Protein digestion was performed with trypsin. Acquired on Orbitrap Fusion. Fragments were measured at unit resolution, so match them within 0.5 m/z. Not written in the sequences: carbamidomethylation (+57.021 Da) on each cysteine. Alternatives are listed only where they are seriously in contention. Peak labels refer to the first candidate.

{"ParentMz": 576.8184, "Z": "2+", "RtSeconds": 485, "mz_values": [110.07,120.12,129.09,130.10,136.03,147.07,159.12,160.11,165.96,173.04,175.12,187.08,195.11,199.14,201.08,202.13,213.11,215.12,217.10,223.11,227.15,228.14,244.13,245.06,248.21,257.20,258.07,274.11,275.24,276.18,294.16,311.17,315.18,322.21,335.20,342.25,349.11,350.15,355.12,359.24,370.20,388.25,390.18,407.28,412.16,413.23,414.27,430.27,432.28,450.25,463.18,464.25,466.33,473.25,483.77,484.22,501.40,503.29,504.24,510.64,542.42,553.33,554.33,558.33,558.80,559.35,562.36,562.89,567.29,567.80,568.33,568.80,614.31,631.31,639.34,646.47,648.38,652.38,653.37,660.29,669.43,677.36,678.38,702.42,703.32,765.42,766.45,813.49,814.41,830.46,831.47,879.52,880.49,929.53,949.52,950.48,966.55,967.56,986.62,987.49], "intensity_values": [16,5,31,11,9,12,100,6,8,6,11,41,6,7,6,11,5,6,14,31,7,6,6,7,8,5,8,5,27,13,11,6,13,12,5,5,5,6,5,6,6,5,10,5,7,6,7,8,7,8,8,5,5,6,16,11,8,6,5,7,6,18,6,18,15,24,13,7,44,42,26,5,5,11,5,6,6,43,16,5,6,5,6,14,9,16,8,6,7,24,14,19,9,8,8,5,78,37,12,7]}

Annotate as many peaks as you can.
147.07: y1 +K; 275.24: y2 +K; 390.18: y3 +D; 553.33: y4 +Y; 652.38: y5 +V; 765.42: y6 +I; 879.52: y7 +N; 966.55: y8 +S; 483.77: y8^2; 187.08: b2 +SV; 274.11: b3 +S; 388.25: b4 +N; 501.40: b5 +I; 129.09: y1-H2O; 949.52: y8-NH3; 370.20: b4-H2O; 484.22: b5-NH3; 159.12: a2; 473.25: a5; 567.80: precursor-H2O^2; 136.03: Imm-Y; 554.33: y4 isotope; 653.37: y5 isotope; 766.45: y6 isotope; 880.49: y7 isotope; 950.48: y8-NH3 isotope; 967.56: y8 isotope

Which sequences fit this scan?
SVSNIVYDKK
Probability correct: 0.99

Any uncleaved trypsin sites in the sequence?
Missed cleavage count: 1; located after K9.

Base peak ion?
Assignment for m/z 159.12: a2, i.e. the first 2 residues (SV), charge 1+, minus CO.

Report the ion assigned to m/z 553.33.
Ion y4 is the peak at m/z 553.33: the last 4 residues (YDKK), charge 1+.

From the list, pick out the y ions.
y1, y2, y3, y4, y5, y6, y7 and y8.